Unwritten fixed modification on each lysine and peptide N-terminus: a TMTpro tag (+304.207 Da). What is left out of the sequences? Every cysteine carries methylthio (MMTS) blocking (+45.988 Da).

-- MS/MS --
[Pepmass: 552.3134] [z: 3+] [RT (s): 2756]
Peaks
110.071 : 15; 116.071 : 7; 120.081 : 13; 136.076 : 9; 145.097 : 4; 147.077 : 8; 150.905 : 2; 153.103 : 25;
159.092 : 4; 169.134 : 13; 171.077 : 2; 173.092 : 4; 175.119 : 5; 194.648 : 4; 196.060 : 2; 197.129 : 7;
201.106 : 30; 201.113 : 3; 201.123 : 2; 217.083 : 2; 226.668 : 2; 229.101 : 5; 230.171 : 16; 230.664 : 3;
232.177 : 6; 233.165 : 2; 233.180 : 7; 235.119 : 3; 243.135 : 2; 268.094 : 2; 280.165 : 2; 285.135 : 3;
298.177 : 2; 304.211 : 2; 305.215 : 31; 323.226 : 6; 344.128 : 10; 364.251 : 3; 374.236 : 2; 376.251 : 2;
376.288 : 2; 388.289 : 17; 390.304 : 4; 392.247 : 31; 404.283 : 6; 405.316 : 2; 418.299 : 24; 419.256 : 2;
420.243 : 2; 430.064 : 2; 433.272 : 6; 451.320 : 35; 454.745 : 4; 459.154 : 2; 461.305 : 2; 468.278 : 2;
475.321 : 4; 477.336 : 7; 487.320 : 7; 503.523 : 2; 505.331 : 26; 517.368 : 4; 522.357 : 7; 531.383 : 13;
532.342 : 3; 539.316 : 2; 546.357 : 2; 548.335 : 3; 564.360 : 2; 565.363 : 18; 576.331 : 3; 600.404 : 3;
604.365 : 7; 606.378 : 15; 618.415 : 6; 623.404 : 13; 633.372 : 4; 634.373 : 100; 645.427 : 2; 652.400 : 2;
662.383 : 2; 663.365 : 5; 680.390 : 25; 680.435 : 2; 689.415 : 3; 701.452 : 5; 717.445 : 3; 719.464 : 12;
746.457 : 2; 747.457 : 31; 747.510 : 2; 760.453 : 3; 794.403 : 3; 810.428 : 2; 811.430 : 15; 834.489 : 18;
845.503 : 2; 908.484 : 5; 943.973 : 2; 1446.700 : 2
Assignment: SIELPMDNK - near certain, 99%
Chemical formula: C60[13C]14H125N13[15N]4O22S
Monoisotopic mass: 1653.9257 Da
Backbone bonds with an ion: 8 of 8
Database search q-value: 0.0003
Source protein: Heterogeneous nuclear ribonucleoprotein D0 (HNRNPD, Q14103)
Protein positions: 210-218
Species: Homo sapiens
Cleavage: one end was not made by the enzyme
Marked peaks: {"201.106": "int(PM-CO)", "229.101": "int(PM)", "243.135": "int(IE)", "305.215": "whole tag", "344.128": "int(PMD)", "364.251": "a1", "392.247": "b1", "451.320": "y1", "454.745": "y5++", "477.336": "a2", "487.320": "b2-H2O", "505.331": "b2", "548.335": "y2-NH3", "565.363": "y2", "606.378": "a3", "634.373": "b3", "662.383": "y3-H2O", "663.365": "y3-NH3", "680.390": "y3", "719.464": "a4", "747.457": "b4", "794.403": "y4-NH3", "811.430": "y4", "908.484": "y5"}

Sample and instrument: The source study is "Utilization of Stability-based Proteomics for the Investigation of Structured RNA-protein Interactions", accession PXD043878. The sample originates from Homo sapiens. Sample details: strain: LNCaP; material: nuclear lysate. Peptides were generated by digestion with trypsin. The instrument was Orbitrap Exploris 480, and the fragmentation method was HCD.